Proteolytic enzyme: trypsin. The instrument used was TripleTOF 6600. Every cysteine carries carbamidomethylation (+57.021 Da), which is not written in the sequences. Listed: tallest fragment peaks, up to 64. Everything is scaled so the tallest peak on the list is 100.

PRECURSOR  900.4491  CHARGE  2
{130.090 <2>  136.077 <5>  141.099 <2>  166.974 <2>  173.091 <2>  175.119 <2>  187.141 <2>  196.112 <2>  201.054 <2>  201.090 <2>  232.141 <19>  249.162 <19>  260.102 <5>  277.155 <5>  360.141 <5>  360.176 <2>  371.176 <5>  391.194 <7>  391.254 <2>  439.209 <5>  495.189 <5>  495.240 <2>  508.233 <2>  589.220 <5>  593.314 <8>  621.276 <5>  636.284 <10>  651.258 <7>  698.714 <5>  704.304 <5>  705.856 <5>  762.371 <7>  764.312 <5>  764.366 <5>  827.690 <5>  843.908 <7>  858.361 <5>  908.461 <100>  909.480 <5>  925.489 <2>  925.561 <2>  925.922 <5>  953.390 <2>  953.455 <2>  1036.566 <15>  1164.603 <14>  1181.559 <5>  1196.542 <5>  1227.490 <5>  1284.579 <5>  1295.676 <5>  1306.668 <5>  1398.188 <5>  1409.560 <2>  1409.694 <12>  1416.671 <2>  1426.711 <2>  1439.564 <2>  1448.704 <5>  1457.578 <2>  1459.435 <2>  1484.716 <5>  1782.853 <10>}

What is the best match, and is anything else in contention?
{"IYNNMQKPAFVFDGR": "99%"}

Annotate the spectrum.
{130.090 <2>[unassigned]  136.077 <5>[immonium Y]  141.099 <2>[unassigned]  166.974 <2>[unassigned]  173.091 <2>[unassigned]  175.119 <2>[y1]  187.141 <2>[unassigned]  196.112 <2>[unassigned]  201.054 <2>[unassigned]  201.090 <2>[unassigned]  232.141 <19>[y2]  249.162 <19>[a2]  260.102 <5>[unassigned]  277.155 <5>[b2]  360.141 <5>[unassigned]  360.176 <2>[unassigned]  371.176 <5>[unassigned]  391.194 <7>[b3]  391.254 <2>[unassigned]  439.209 <5>[unassigned]  495.189 <5>[unassigned]  495.240 <2>[b8^2+]  508.233 <2>[unassigned]  589.220 <5>[unassigned]  593.314 <8>[y5]  621.276 <5>[unassigned]  636.284 <10>[b5]  651.258 <7>[unassigned]  698.714 <5>[unassigned]  704.304 <5>[unassigned]  705.856 <5>[unassigned]  762.371 <7>[y13^2+]  764.312 <5>[unassigned]  764.366 <5>[unassigned]  827.690 <5>[unassigned]  843.908 <7>[y14^2+]  858.361 <5>[unassigned]  908.461 <100>[y8]  909.480 <5>[unassigned]  925.489 <2>[unassigned]  925.561 <2>[unassigned]  925.922 <5>[unassigned]  953.390 <2>[unassigned]  953.455 <2>[unassigned]  1036.566 <15>[y9]  1164.603 <14>[y10]  1181.559 <5>[unassigned]  1196.542 <5>[unassigned]  1227.490 <5>[unassigned]  1284.579 <5>[unassigned]  1295.676 <5>[y11]  1306.668 <5>[b11]  1398.188 <5>[unassigned]  1409.560 <2>[unassigned]  1409.694 <12>[y12]  1416.671 <2>[unassigned]  1426.711 <2>[unassigned]  1439.564 <2>[unassigned]  1448.704 <5>[unassigned]  1457.578 <2>[unassigned]  1459.435 <2>[unassigned]  1484.716 <5>[unassigned]  1782.853 <10>[unassigned]}

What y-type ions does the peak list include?
y1, y2, y5, y8, y9, y10, y11, y12, y13 and y14.

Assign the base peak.
m/z 908.461 is assigned as y8, that is, the last 8 residues (PAFVFDGR), charge 1+.

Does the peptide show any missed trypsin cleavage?
No, none.

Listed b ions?
b2, b3, b5, b8 and b11.